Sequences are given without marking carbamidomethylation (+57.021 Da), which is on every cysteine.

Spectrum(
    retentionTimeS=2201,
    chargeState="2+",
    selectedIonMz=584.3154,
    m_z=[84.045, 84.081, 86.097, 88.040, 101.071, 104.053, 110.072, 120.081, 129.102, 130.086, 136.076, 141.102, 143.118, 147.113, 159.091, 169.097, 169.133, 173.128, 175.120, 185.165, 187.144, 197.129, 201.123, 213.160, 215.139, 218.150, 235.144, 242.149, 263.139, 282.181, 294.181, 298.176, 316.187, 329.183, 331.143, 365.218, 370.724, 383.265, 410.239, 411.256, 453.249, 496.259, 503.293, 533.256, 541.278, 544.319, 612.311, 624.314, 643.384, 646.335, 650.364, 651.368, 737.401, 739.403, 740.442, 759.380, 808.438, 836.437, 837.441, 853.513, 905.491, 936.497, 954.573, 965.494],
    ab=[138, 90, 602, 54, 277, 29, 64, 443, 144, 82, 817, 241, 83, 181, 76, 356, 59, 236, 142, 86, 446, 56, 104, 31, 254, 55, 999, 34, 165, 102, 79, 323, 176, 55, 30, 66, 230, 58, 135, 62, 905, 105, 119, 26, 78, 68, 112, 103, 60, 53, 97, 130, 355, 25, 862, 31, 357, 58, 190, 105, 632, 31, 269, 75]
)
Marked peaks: 147.113 = y1 | 294.181 = y2 | 365.218 = y3 | 496.259 = y4 | 624.314 = y5 | 737.401 = y6 | 808.438 = y7 | 905.491 = y8 | 453.249 = y8++ | 263.139 = b2 | 129.102 = y1-H2O | 130.086 = y1-NH3 | 235.144 = a2 | 141.102 = internal PA-CO | 169.097 = internal PA | 169.133 = internal VP-CO | 197.129 = internal VP | 242.149 = internal LQ | 282.181 = internal PAL | 331.143 = internal QMA | 410.239 = internal PALQ | 541.278 = internal PALQM | 84.045 = immonium Q-NH3 | 84.081 = immonium K-NH3 | 86.097 = immonium L/I | 101.071 = immonium Q | 104.053 = immonium M | 120.081 = immonium F | 136.076 = immonium Y
Peptide call: YVPALQMAFK (99%)
Chemical formula: C56H86N12O13S
Taxon: Homo sapiens
Observed mass: 1166.616 Da
Order not fixed by the main ion series: Y1-V2

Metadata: The sample was prepared from Homo sapiens. Conditions of this sample: run type: fraction series; strain: MHCC97H; material: cells; health: hepatocellular carcinoma; method: Q Exactive, data-dependent LC-MS/MS; fraction: fraction 17. Fragmentation was carried out by HCD.